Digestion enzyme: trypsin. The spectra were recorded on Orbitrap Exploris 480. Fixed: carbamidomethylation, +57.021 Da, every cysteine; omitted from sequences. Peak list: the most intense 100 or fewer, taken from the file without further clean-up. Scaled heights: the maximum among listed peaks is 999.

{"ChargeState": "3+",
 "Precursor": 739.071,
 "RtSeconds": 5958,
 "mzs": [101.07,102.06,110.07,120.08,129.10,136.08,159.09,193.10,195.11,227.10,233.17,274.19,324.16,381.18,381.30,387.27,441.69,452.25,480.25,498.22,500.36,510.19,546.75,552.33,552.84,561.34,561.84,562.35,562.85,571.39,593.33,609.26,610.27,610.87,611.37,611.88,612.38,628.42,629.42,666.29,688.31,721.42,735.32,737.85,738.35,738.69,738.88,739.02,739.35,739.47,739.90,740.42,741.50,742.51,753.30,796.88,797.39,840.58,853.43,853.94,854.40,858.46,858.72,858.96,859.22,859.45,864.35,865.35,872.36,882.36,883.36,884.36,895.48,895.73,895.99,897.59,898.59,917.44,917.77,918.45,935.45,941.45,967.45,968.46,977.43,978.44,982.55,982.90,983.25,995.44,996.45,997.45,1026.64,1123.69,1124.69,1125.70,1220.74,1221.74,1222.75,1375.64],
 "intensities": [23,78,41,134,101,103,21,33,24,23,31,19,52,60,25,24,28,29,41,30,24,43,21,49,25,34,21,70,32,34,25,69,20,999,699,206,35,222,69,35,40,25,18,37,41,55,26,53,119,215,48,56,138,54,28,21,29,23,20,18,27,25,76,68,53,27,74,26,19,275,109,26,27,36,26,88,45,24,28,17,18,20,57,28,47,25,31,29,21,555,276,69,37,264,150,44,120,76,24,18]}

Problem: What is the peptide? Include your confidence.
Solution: AADHDVGSELPPEGVLGALLRV
Certainty: secure

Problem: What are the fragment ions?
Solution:
m/z 102.06: immonium E
m/z 110.07: immonium H
m/z 195.11: PP internal
m/z 227.10: PE internal
m/z 274.19: y2
m/z 324.16: PPE internal
m/z 381.18: PPEG internal
m/z 387.27: y3
m/z 441.69: b9²⁺
m/z 480.25: PPEGV internal
m/z 498.22: b10²⁺
m/z 500.36: y4
m/z 510.19: b5
m/z 546.75: b11²⁺
m/z 562.35: y11²⁺
m/z 562.85: y11²⁺+i
m/z 571.39: y5
m/z 593.33: PPEGVL internal
m/z 609.26: b6
m/z 610.27: b6+i
m/z 610.87: y12²⁺
m/z 611.37: y12²⁺+i
m/z 611.88: y12²⁺+2i
m/z 612.38: y12²⁺+3i
m/z 628.42: y6
m/z 629.42: y6+i
m/z 666.29: b7
m/z 688.31: b14²⁺
m/z 741.50: y7
m/z 742.51: y7+i
m/z 840.58: y8
m/z 864.35: b9-H2O
m/z 865.35: b9-H2O+i
m/z 882.36: b9
m/z 883.36: b9+i
m/z 884.36: b9+2i
m/z 897.59: y9
m/z 898.59: y9+i
m/z 967.45: a10
m/z 968.46: a10+i
m/z 977.43: b10-H2O
m/z 978.44: b10-H2O+i
m/z 995.44: b10
m/z 996.45: b10+i
m/z 997.45: b10+2i
m/z 1026.64: y10
m/z 1123.69: y11
m/z 1124.69: y11+i
m/z 1125.70: y11+2i
m/z 1220.74: y12
m/z 1221.74: y12+i
m/z 1222.75: y12+2i

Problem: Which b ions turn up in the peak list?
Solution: b5, b6, b7, b9, b10, b11 and b14.